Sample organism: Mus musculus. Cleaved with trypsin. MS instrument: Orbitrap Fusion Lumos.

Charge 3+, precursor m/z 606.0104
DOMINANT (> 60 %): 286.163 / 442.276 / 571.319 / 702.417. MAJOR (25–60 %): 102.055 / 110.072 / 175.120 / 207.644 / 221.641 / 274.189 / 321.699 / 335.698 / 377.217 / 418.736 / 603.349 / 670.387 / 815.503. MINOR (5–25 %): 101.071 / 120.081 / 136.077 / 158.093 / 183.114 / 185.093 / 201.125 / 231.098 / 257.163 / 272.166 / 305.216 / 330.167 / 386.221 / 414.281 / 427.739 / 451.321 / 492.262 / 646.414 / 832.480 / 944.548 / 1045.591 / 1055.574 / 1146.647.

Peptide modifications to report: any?
Yes, this peptide carries a TMTpro tag on the N-terminus.

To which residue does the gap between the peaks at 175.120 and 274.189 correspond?
The difference is 99.069, which corresponds to valine (V), residue mass 99.068.

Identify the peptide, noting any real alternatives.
{"[TMTpro]-HEVTTEIVSLEVR": "very high, 99%"}

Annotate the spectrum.
102.055 = imm. E | 110.072 = imm. H | 158.093 = y1-NH3 | 175.120 = y1 | 183.114 = VT-H2O internal | 201.125 = VT internal | 221.641 = b1^2 | 231.098 = TE internal | 257.163 = y2-NH3 | 274.189 = y2 | 286.163 = b2^2 | 305.216 = cleaved tag | 330.167 = EVT internal | 335.698 = b3^2 | 377.217 = b4-H2O^2 | 386.221 = b4^2 | 414.281 = a1 | 427.739 = b5-H2O^2 | 442.276 = b1 | 492.262 = b6-H2O^2 | 571.319 = b2 | 603.349 = y5 | 670.387 = b3 | 702.417 = y6 | 815.503 = y7 | 944.548 = y8 | 1045.591 = y9 | 1146.647 = y10

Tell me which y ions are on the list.
y1, y2, y5, y6, y7, y8, y9 and y10.